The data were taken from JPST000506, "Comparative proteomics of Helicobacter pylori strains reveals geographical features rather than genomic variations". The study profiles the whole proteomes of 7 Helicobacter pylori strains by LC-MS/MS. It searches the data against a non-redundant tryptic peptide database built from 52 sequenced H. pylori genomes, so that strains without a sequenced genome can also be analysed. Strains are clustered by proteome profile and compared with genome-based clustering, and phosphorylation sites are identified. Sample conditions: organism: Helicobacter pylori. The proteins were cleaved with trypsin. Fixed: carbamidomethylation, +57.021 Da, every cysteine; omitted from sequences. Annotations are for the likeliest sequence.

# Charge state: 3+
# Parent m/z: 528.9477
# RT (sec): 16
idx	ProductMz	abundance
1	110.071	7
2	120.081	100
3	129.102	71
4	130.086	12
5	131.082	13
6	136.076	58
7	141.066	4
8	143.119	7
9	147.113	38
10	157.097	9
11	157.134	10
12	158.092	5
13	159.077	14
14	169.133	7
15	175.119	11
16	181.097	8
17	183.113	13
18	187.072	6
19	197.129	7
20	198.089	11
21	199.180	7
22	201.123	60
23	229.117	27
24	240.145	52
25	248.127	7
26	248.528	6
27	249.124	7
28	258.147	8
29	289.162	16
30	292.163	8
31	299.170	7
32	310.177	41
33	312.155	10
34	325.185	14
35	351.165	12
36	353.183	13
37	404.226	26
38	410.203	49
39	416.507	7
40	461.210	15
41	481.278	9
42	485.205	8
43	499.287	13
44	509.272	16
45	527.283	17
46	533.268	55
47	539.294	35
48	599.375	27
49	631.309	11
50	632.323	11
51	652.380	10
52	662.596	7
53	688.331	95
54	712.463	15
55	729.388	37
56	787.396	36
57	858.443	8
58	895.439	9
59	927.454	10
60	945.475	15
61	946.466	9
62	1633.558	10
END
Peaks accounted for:
147.113,y1
310.177,y2
631.309,y5
688.331,y6
787.396,y7
858.443,y8
945.475,y9
187.072,b2
527.283,b6
129.102,y1-H2O
130.086,y1-NH3
292.163,y2-H2O
927.454,y9-H2O
353.183,b4-H2O
410.203,b5-H2O
509.272,b6-H2O
159.077,a2
499.287,a6
258.147,internal SAV
299.170,internal GALG
485.205,internal TGYY
136.076,imm Y
946.466,y9 isotope
Candidates:
1) EGALGVISAVGTGYYK | high
Modified residues: none
Molecular formula: C72H113N17O23
Calculated monoisotopic mass: 1583.8195 Da
Intensity explained: 44%
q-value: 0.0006
Neutral mass: 1583.821 Da
Stretches of unproven order: E1-G2, A3-V6, T12-Y14